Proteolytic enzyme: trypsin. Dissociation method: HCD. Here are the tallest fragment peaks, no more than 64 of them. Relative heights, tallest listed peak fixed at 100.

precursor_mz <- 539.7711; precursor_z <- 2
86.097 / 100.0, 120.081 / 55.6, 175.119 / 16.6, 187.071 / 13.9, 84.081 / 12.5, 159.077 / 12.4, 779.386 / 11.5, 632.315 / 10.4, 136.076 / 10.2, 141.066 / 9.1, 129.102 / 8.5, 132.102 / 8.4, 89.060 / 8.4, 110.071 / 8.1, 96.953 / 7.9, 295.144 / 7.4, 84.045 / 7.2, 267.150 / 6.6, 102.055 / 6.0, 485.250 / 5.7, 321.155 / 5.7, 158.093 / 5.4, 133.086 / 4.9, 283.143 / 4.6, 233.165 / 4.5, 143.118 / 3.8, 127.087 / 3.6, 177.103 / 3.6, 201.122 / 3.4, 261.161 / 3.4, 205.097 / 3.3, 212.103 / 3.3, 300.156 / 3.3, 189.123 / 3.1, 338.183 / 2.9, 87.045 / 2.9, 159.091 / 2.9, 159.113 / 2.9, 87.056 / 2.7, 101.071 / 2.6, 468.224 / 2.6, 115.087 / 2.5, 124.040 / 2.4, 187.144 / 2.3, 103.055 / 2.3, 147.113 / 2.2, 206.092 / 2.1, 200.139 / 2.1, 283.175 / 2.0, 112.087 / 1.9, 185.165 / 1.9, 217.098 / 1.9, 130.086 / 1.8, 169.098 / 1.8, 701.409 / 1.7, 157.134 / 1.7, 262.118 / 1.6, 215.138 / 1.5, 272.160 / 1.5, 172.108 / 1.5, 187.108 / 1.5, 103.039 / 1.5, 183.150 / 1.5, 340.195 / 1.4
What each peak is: y1 +R 175.119, y2 +Y 338.183, y3 +F 485.250, y4 +F 632.315, y5 +F 779.386, b2 +GE 187.071, b3 +I 300.156, y1-NH3 158.093, y2-NH3 321.155, y3-NH3 468.224, a2 159.077, a3 272.160, int. IF-CO 233.165, int. IF 261.161, int. FF-CO 267.150, int. FF 295.144, immonium E-H2O 84.045, immonium L/I 86.097, immonium E 102.055, immonium R-NH3 112.087, immonium F 120.081, immonium Y 136.076
Proposed peptide: GEIFFFYR
Chance of being right: 99%
Modifications: none; Molecular formula: C55H71N11O12; Calculated monoisotopic mass: 1077.5284 Da; Precursor mass error: -0.7 ppm; Share of listed intensity explained: 66%; Backbone bonds with an ion: 6 of 7; Neutral mass: 1077.528 Da; Stretches of unproven order: G1-E2